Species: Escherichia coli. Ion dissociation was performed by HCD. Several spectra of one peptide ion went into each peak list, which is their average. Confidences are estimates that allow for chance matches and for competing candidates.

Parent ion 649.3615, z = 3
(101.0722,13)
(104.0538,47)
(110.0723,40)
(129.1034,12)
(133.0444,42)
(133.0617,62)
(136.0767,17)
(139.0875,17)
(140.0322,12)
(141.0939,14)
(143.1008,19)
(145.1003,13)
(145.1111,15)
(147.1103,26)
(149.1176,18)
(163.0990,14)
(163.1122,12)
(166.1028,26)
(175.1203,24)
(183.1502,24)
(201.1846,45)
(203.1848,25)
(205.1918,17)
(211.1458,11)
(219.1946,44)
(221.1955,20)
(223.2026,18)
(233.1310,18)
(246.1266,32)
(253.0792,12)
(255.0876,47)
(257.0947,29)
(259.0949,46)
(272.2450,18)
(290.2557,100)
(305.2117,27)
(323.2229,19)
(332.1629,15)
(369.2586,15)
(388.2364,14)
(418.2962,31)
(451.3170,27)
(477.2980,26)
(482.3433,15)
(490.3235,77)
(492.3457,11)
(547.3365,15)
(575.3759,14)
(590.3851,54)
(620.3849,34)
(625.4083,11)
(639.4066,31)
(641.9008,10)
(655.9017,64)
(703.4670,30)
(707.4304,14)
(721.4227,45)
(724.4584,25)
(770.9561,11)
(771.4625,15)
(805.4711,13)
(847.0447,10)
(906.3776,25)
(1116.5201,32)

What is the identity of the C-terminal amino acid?
N, that is, asparagine.

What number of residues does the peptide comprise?
11 residues.

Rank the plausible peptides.
- (+304.21)-LEK(+304.21)PYAMVC(+57.02)IN	confident

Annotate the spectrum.
490.3235 b3++, 655.9017 b6++, 133.0617 y1, 104.0538 imm. M, 721.4227 b7++, 133.0444 imm. C(cam), 620.3849 b5++, 418.2962 b1, 305.2117 whole tag, 136.0767 imm. Y, 547.3365 b2, 332.1629 internal PYA, 771.4625 b8++ 13C, 770.9561 b8++